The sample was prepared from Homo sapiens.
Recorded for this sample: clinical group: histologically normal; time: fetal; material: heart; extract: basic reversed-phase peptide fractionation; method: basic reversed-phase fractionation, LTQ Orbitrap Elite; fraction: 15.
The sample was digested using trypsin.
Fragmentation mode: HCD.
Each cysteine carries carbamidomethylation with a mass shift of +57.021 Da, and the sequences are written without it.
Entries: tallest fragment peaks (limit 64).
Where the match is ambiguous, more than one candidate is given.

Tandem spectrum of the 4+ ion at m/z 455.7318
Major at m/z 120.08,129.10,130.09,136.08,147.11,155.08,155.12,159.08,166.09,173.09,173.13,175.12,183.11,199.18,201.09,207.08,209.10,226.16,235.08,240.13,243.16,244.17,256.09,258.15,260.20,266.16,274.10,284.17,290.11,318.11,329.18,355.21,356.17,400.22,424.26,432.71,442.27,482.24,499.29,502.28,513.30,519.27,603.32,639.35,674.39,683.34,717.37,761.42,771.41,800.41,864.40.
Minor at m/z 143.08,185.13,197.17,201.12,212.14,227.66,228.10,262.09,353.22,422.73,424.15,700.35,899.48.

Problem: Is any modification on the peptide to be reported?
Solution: Yes, the peptide bears oxidation on M11.

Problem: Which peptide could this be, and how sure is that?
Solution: AEKLAADGTVM(+15.99)NTFAHK 0.99

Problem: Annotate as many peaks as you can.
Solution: 147.11 y1 | 284.17 y2 | 355.21 y3 | 502.28 y4 | 603.32 y5 | 717.37 y6 | 864.40 y7 | 432.71 y7 2+ | 482.24 y8 2+ | 201.09 b2 | 329.18 b3 | 442.27 b4 | 513.30 b5 | 129.10 y1-H2O | 130.09 y1-NH3 | 266.16 y2-H2O | 700.35 y6-NH3 | 800.41 y7-CH4SO | 899.48 y8-CH4SO | 424.26 b4-H2O | 173.09 a2 | 240.13 internal GTV-H2O | 256.09 internal DGT-H2O | 258.15 internal GTV | 274.10 internal DGT | 356.17 internal FAH | 120.08 immonium F

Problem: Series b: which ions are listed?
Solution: b2, b3, b4 and b5.

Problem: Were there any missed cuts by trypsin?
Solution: No cut occurred after K3, so the count is 1.

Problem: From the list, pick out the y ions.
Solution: y1, y2, y3, y4, y5, y6, y7 and y8.

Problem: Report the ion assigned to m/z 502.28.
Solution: The annotation at m/z 502.28 is y4, which stands for the last 4 residues (FAHK), charge 1+.